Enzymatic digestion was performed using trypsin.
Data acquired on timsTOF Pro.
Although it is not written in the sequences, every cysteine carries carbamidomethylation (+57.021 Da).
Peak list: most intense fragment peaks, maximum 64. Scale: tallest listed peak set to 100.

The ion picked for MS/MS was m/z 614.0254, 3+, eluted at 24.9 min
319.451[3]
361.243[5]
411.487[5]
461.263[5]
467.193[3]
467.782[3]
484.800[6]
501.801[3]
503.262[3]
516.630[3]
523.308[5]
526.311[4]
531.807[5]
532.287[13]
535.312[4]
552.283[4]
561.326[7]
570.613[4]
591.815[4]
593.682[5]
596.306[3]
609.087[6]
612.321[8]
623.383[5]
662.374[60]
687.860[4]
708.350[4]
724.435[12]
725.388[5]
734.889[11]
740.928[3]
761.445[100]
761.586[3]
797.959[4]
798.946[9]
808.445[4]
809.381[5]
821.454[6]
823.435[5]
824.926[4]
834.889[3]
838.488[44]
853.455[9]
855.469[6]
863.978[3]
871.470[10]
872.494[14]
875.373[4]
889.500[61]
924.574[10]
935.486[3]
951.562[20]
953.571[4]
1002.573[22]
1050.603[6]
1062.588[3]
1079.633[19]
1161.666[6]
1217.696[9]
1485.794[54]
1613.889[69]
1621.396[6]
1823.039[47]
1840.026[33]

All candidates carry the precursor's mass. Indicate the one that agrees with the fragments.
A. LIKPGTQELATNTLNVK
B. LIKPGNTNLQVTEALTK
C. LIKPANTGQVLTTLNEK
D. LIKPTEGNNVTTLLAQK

The answer is B, LIKPGNTNLQVTEALTK.

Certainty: 99%
Assignments: 361.243 = y3; 501.801 = y9++; 531.807 = b10-NH3++; 561.326 = y5; 623.383 = b6; 662.374 = y6; 724.435 = b7; 734.889 = y14-NH3++; 761.445 = y7; 798.946 = y15-NH3++; 821.454 = b8-NH3; 838.488 = b8; 855.469 = y16-NH3++; 863.978 = y16++; 889.500 = y8; 951.562 = b9; 1002.573 = y9; 1062.588 = b10-NH3; 1079.633 = b10; 1161.666 = b11-NH3; 1217.696 = y11; 1485.794 = y14; 1613.889 = y15